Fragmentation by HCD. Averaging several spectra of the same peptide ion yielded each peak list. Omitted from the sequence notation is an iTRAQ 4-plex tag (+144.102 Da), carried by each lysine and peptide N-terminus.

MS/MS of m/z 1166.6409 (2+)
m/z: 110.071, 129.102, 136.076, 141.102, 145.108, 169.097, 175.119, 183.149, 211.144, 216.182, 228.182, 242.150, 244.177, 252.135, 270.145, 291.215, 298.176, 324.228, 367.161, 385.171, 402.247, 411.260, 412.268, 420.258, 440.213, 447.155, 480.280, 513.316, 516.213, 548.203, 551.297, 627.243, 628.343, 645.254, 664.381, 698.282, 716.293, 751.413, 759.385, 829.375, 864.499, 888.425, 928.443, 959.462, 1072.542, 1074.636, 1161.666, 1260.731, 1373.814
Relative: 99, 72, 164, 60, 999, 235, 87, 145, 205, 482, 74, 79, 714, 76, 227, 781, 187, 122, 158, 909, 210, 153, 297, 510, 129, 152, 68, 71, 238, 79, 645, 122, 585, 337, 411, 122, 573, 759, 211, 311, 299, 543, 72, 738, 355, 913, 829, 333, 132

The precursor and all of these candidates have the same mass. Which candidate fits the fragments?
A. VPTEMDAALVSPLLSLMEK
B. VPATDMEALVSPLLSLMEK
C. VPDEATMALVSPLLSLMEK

Answer: B, VPATDMEALVSPLLSLMEK.

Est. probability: 99%
Assigned peaks: int PA-CO = 141.10, whole tag = 145.11, int PA = 169.10, int PL-CO = 183.15, int PL = 211.14, a1 = 216.18, b1 = 244.18, int PAT-H2O = 252.14, int PAT = 270.15, y1 = 291.22, int SPL = 298.18, int PLL = 324.23, int PATD = 385.17, y2-H2O = 402.25, int SPLL = 411.26, b3 = 412.27, y2 = 420.26, int DMEA = 447.16, b4 = 513.32, int PATDM = 516.21, y3 = 551.30, b5 = 628.34, int PATDME = 645.25, y4 = 664.38, y5 = 751.41, b6 = 759.39, y6 = 864.50, b7 = 888.43, b8 = 959.46, b9 = 1072.54, y8 = 1074.64, y9 = 1161.67, y10 = 1260.73, y11 = 1373.81